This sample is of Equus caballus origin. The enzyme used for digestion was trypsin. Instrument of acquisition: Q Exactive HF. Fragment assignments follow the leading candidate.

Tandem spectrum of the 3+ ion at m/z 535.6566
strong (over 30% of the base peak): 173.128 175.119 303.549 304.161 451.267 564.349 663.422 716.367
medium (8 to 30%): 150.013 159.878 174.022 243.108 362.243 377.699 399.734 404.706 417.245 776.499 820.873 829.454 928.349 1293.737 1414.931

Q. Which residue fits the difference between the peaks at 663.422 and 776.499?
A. The gap amounts to 113.077; the matching residue is leucine or isoleucine (L/I) at residue mass 113.084.

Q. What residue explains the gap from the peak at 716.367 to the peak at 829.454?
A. The spacing comes out at 113.087. That corresponds to leucine or isoleucine (L/I), residue mass 113.084.

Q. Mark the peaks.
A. y1 (175.119), y2 (304.161), y3 (417.245), y6 (716.367), y7 (829.454), b4 (451.267), b5 (564.349), b6 (663.422), b7 (776.499), a2 (173.128), int. NQ (243.108)

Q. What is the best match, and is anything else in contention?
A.
* SLLHLVLIGNQIER (very strong)

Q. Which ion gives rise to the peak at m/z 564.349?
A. Peak at m/z 564.349, assigned b5: the first 5 residues (SLLHL), charge 1+.

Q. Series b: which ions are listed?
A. b4, b5, b6 and b7.